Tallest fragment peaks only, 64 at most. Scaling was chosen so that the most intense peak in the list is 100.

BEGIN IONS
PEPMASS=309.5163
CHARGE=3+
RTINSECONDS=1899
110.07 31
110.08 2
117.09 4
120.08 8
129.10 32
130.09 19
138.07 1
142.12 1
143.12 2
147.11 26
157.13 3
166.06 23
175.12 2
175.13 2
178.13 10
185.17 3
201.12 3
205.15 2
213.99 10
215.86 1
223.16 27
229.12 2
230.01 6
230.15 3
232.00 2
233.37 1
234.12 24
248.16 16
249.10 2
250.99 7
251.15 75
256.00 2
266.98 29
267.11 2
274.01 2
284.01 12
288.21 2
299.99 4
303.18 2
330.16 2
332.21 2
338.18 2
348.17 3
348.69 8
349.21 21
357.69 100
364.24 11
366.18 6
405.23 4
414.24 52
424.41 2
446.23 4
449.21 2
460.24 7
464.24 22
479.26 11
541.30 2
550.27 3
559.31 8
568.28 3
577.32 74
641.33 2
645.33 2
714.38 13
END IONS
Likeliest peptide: VLHIN[+0.9840]TTK, probability 99%
Modifications: deamidation on N5 | Monoisotopic mass: 925.5233 Da | Precursor error: +4.1 ppm | Protein's organism: Homo sapiens | Observed mass: 925.527 Da | Order not fixed by the main ion series: none
Peak assignments: 147.11 -> y1; 248.16 -> y2; 349.21 -> y3; 464.24 -> y4; 577.32 -> y5; 714.38 -> y6; 357.69 -> y6++; 414.24 -> y7++; 129.10 -> y1-H2O; 130.09 -> y1-NH3; 230.15 -> y2-H2O; 446.23 -> y4-H2O; 559.31 -> y5-H2O; 348.69 -> y6-H2O++; 405.23 -> y7-H2O++; 332.21 -> b3-H2O; 185.17 -> a2; 201.12 -> internal IN[+0.9840]-CO; 223.16 -> internal LH-CO; 229.12 -> internal IN[+0.9840]; 251.15 -> internal LH; 364.24 -> internal LHI; 366.18 -> internal HIN[+0.9840]; 479.26 -> internal LHIN[+0.9840]; 110.07 -> imm. H

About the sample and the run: The material is from Homo sapiens. Fragmented using HCD.